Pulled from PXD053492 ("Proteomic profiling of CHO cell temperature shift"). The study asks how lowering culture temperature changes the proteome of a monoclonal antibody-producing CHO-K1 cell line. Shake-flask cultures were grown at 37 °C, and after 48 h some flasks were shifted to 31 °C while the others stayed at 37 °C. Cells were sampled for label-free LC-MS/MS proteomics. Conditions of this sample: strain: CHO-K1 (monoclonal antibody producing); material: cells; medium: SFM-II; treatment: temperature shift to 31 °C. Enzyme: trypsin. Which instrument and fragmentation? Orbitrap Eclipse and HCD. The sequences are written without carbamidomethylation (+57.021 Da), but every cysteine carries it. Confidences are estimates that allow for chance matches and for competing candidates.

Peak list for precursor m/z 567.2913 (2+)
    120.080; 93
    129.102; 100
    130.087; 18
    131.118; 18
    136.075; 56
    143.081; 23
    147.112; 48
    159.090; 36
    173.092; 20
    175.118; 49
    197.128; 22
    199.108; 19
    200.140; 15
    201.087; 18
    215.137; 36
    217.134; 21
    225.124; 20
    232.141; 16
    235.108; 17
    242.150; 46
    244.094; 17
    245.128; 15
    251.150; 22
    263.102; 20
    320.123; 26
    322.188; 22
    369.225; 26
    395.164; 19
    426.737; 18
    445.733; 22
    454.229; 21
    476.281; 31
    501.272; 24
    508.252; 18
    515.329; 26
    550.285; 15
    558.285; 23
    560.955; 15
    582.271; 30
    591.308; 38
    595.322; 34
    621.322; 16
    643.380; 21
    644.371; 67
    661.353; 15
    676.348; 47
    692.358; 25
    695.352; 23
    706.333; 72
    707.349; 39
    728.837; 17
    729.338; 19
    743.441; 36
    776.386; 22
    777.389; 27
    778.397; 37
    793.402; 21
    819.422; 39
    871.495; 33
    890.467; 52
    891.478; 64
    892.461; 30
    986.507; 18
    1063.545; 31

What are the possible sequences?
  AATPTAAMPFR (confident, 99%)

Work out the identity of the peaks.
imm F at 120.080, b2 at 143.081, y1 at 175.118, y2 at 322.188, y8²⁺ at 445.733, y4 at 550.285, prec-H2O²⁺ at 558.285, y5 at 621.322, y6 at 692.358, y7-NH3 at 776.386, y7 at 793.402, y8 at 890.467